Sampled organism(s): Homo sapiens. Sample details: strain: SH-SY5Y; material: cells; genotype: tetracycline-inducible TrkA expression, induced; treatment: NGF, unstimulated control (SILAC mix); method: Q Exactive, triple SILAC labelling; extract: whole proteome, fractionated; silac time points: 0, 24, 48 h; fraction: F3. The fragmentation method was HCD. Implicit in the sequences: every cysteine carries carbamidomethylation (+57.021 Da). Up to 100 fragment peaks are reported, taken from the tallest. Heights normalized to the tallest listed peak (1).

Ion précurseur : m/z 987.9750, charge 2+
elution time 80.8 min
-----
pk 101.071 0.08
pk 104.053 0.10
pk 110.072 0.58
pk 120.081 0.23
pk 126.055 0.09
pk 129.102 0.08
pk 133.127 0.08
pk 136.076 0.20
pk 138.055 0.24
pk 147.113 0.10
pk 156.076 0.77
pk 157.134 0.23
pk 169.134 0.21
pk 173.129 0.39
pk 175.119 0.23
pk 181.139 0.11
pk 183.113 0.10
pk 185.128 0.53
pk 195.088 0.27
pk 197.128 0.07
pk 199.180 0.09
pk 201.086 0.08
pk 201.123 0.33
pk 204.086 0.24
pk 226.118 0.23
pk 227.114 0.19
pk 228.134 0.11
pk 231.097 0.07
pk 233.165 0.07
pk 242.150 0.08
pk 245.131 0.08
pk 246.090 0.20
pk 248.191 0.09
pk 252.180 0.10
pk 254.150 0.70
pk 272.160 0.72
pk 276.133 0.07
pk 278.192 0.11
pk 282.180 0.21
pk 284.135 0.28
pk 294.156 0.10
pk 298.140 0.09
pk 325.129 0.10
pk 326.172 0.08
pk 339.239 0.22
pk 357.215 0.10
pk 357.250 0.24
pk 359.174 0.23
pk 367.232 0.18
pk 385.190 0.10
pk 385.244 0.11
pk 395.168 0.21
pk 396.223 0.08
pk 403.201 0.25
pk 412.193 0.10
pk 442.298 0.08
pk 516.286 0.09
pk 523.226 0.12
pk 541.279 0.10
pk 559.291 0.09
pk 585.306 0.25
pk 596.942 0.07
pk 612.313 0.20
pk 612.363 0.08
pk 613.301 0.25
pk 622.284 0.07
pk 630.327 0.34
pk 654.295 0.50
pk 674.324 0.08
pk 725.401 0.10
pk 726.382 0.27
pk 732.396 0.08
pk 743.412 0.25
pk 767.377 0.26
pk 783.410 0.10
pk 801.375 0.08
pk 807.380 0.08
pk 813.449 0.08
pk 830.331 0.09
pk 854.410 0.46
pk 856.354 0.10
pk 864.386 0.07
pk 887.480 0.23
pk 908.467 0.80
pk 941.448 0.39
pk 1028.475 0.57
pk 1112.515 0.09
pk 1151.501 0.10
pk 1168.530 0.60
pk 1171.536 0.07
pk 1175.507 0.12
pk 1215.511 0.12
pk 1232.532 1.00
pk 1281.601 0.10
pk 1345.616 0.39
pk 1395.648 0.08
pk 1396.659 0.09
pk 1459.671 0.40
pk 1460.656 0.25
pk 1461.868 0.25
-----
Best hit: LASLMNLGM[Oxidation]SSSLNQQGAH 0.99
Modifications: oxidation on M9
Formula: C80H135N25O29S2
Calculated monoisotopic mass: 1973.9299 Da
Explained intensity: 63%
Taxon: Homo sapiens
Order not shown by the fragments: L1-A2, N14-Q15
Assigned peaks: 1232.532 y12; 156.076 y1; 272.160 b3; 254.150 b3-H2O; 1168.530 y12-CH4SO; 110.072 imm H; 1028.475 y10; 185.128 b2; 654.295 y6; 854.410 y8; 1459.671 y14; 941.448 y9; 173.129 int. SL-CO; 1345.616 y13; 630.327 b6; 201.123 int. SL; 284.135 y3; 726.382 b7-NH3; 767.377 y7; 613.301 b6-NH3; 403.201 int. ASLM; 743.412 b7; 357.250 a4; 157.134 a2; 359.174 int. LMN; 395.168 y4-NH3; 612.313 b6-H2O; 246.090 int. MN; 227.114 y2; 367.232 b4-H2O; 1175.507 y11; 1215.511 y12-NH3; 523.226 y5-NH3; 385.244 b4; 228.134 int. NL; 183.113 int. SL-H2O; 412.193 y4; 725.401 b7-H2O; 104.053 imm M; 783.410 b8-NH3; 516.286 b5; 101.071 imm Q; 245.131 int. LM